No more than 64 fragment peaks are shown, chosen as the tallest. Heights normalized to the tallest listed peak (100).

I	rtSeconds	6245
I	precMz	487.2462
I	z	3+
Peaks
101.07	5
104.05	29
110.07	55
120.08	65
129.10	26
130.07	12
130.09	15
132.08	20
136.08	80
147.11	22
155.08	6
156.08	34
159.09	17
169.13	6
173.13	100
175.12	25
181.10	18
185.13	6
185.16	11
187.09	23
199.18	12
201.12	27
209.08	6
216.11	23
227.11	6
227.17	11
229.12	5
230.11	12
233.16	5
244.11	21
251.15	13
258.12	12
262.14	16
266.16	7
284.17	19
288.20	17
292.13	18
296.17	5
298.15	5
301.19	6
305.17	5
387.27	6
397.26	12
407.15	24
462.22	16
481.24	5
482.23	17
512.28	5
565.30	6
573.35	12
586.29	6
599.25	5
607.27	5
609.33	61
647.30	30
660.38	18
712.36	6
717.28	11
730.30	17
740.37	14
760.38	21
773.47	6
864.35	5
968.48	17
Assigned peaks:
  147.11 y1 +K
  284.17 y2 +H
  397.26 y3 +L
  512.28 y4 +D
  609.33 y5 +P
  305.17 y5(2+)
  740.37 y6 +M
  968.48 y8 +DL
  201.12 b2 +SL
  607.27 b5 +YQD
  129.10 y1-H2O
  130.09 y1-NH3
  266.16 y2-H2O
  296.17 y5-H2O(2+)
  173.13 a2
  229.12 int DL
  251.15 int LH
  292.13 int YQ
  407.15 int YQD
  101.07 imm Q
  104.05 imm M
  110.07 imm H
  136.08 imm Y
Interpretation: SLYQDLMPDLHK
P(correct): 0.99
Molecular formula: C65H102N16O20S
Mass error: -0.6 ppm
Cleavages seen: 9 of 11
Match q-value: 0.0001
From protein: GTPase-activating Rap/Ran-GAP domain-like protein 3 (Garnl3, Q3V0G7)
Residues: 429-440
Measured neutral mass: 1458.717 Da
Order not shown by the fragments: S1-L2, Y3-Q4

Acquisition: The biological source of the sample is Mus musculus. The study asks how loss of the adaptor protein GRB2 in microglia affects brain development and cerebrospinal fluid homeostasis. Whole brains from control (Grb2 fl/fl) mice and hydrocephalic mice with microglia-specific Grb2 deletion (Cx3cr1-Cre Grb2 fl/fl) were compared by label-free proteomics. Sample details: material: whole brain; genotype: microglia-specific Grb2 knockout (Cx3cr1-Cre Grb2 fl/fl); health: hydrocephalus. The protein sample was treated with trypsin for digestion. Recorded with HCD fragmentation (instrument: Q Exactive Plus).